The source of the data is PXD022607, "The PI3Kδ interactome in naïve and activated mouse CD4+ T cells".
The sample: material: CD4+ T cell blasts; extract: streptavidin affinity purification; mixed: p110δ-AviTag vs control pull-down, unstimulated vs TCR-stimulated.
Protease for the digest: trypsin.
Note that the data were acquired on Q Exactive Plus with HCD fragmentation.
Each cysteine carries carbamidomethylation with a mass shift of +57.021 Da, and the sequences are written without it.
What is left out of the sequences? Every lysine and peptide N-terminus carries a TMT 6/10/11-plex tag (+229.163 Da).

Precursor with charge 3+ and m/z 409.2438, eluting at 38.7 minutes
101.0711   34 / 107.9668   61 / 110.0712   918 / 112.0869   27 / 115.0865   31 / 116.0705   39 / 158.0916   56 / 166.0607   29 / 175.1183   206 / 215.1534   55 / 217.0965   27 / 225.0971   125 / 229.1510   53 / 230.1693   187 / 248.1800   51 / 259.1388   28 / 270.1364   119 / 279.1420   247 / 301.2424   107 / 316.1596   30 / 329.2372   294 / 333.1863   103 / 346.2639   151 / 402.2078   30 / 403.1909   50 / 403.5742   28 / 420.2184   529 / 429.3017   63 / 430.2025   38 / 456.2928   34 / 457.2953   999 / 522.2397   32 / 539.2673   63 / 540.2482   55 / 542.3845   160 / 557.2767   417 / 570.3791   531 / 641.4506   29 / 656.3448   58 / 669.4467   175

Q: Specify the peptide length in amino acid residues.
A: It has 9 residues.

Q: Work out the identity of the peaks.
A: y1 +R at 175.12; y3 +GT at 333.19; y4 +S at 420.22; y5 +H at 557.28; y5²⁺ at 279.14; y6 +V at 656.34; b1 +V at 329.24; b2 +Q at 457.30; b3 +L at 570.38; b4 +V at 669.45; y1-NH3 at 158.09; y2-NH3 at 259.14; y3-NH3 at 316.16; y4-H2O at 402.21; y4-NH3 at 403.19; y5-H2O at 539.27; y5-NH3 at 540.25; y5-H2O²⁺ at 270.14; a1 at 301.24; a2 at 429.30; a3 at 542.38; a4 at 641.45; int(HS) at 225.10; Q immonium at 101.07; H immonium at 110.07; R-NH3 immonium at 112.09; cleaved tag at 230.17

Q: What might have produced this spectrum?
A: VQLVHSGTR 99%

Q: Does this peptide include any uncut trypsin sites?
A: No.